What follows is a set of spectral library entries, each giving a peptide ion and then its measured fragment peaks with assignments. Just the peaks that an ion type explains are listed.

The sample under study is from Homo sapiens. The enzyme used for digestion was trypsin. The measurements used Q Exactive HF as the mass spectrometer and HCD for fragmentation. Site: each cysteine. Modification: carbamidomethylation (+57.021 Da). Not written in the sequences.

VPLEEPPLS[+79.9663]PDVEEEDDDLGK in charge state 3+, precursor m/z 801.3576
129.103, 22 y1-H2O
147.113, 25 y1
169.134, 26 a2
197.129, 32 b2
204.135, 60 y2
211.145, 22 int(PL)
213.088, 33 int(PD)
312.156, 21 int(PDV)
317.219, 18 y3
340.187, 17 int(PLE)
432.246, 17 y4
439.256, 21 b4
469.230, 29 int(PLEE)
529.265, 26 y5-H2O
568.299, 58 b5
662.300, 43 y6
665.351, 27 b6
680.792, 89 y12++
768.699, 61 precursor-H3PO4+++
791.342, 48 y7
820.373, 21 y15-H3PO4++
868.897, 77 y16-H3PO4++
875.488, 25 b8
902.374, 26 y8-H2O
920.386, 100 y8
933.419, 16 y17-H3PO4++
944.511, 67 b9-H3PO4
1031.414, 32 y9-H2O
1049.430, 89 y9
1148.499, 24 y10
1156.587, 20 b11-H3PO4
1254.567, 17 b11
1263.524, 19 y11
1360.569, 19 y12
Estimated confidence: almost certain

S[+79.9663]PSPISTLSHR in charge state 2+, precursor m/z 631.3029
167.082, 4 b2-H3PO4
175.119, 9 y1
185.092, 4 int(PS)
254.114, 18 b3-H3PO4
265.059, 14 b2
352.091, 6 b3
399.210, 5 y3
455.759, 33 y8++
490.270, 22 y9-H2O++
499.275, 8 y9++
512.295, 3 y4
547.802, 11 y10++
582.312, 100 precursor-H3PO4++
613.342, 6 y5
700.374, 22 y6
813.458, 5 y7
910.511, 37 y8
997.543, 5 y9
Estimated confidence: almost certain

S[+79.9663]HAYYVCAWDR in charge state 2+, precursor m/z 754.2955
110.072, 30 immonium H
136.076, 26 immonium Y
175.119, 23 y1
207.088, 23 b2-H3PO4
278.125, 100 b3-H3PO4
305.064, 28 b2
376.102, 15 b3
707.292, 24 y5
806.361, 22 y6
969.426, 16 y7
1132.487, 20 y8
1203.526, 21 y9
Estimated confidence: almost certain

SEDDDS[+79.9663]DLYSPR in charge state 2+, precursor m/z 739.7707
175.119, 42 y1
189.087, 70 a2
217.082, 100 b2
272.172, 46 y2
332.109, 32 b3
359.204, 92 y3
522.267, 41 y4
635.352, 16 y5
Estimated confidence: almost certain

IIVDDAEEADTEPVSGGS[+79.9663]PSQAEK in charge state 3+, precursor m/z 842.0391
129.103, 9 y1-H2O
130.087, 8 y1-NH3
147.113, 11 y1
169.134, 51 int(PV-CO)
197.129, 28 int(PV)
199.181, 50 a2
227.176, 53 b2
276.155, 9 y2
284.161, 18 int(PVS)
326.244, 9 b3
330.130, 7 int(VDD)
347.193, 11 y3
465.219, 8 y10-H3PO4++
514.209, 18 y10++
563.281, 35 y12-H3PO4++
603.263, 8 y12-H2O++
612.269, 100 y12++
627.336, 13 b6
659.336, 41 y6
756.378, 15 b7
785.378, 8 y8-H3PO4
883.357, 17 y8
885.421, 22 b8
929.433, 40 y10-H3PO4
940.378, 44 y9
1027.410, 79 y10
1071.484, 18 b10
1125.555, 37 y12-H3PO4
1126.478, 9 y11
1154.522, 17 b11-H2O
1172.531, 11 b11
1205.518, 8 y12-H2O
1223.531, 66 y12
1283.562, 14 b12-H2O
1301.576, 12 b12
Estimated confidence: almost certain

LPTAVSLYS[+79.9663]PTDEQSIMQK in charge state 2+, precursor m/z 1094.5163
136.076, 17 immonium Y
183.150, 16 a2
211.145, 16 b2
252.135, 21 int(PTA-H2O)
258.145, 35 y2-NH3
260.107, 22 int(MQ)
270.145, 25 int(PTA)
275.172, 27 y2
312.192, 19 b3
365.219, 18 b4-H2O
369.214, 72 int(PTAV)
383.229, 80 b4
406.212, 91 y3
454.303, 42 a5
464.287, 17 b5-H2O
482.298, 97 b5
551.319, 27 b6-H2O
569.330, 30 b6
606.329, 30 y5
664.404, 16 b7-H2O
682.414, 27 b7
734.389, 16 y6
845.477, 18 b8
863.430, 29 y7
914.498, 17 b9-H3PO4
1086.013, 49 precursor-NH3++
1176.558, 82 y10
1177.561, 100 y10 13C
1245.581, 19 y11-H3PO4
1246.581, 29 y11-H3PO4 13C
1343.556, 23 y11
1408.644, 28 y12-H3PO4
1506.619, 29 y12
1507.619, 33 y12 13C
1608.763, 29 y14-H3PO4
1619.701, 21 y13
1706.736, 32 y14
Estimated confidence: almost certain